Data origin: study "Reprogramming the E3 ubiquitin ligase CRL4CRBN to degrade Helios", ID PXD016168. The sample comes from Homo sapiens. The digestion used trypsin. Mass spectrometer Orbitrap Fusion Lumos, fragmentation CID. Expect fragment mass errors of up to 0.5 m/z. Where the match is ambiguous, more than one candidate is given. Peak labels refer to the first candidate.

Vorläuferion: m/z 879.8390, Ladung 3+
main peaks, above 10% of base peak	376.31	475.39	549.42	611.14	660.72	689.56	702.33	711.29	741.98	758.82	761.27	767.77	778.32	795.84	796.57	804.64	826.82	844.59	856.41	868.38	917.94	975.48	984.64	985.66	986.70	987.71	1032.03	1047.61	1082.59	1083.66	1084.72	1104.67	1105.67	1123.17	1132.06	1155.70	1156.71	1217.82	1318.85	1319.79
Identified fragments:
376.31 → y1
475.39 → y2
549.42 → b3
611.14 → b9^2
660.72 → b10^2
689.56 → y4
711.29 → b11^2
767.77 → b12^2
778.32 → y12^2
795.84 → b13^2
804.64 → y5
856.41 → b6
917.94 → b15^2
975.48 → b16^2
984.64 → b7
1032.03 → b17^2
1047.61 → y7
1083.66 → b8
1084.72 → b8 M+1
1104.67 → y8
1105.67 → y8 M+1
1132.06 → b19^2
1217.82 → y9
1318.85 → y10
1319.79 → b10
Ranked matches:
- [TMT6plex]-GVYPPIQVHVTLGNEDLTVK[TMT6plex], 99%
Formula: C115[13C]8H199N27[15N]2O34
Theoretical neutral mass: 2636.4943 Da
Bond coverage: 14 of 19
Protein: [Pyruvate dehydrogenase (acetyl-transferring)] kinase isozyme 1, mitochondrial (PDK1, Q15118)
Order not shown by the fragments: G1-Y3, P4-I6, N14-E15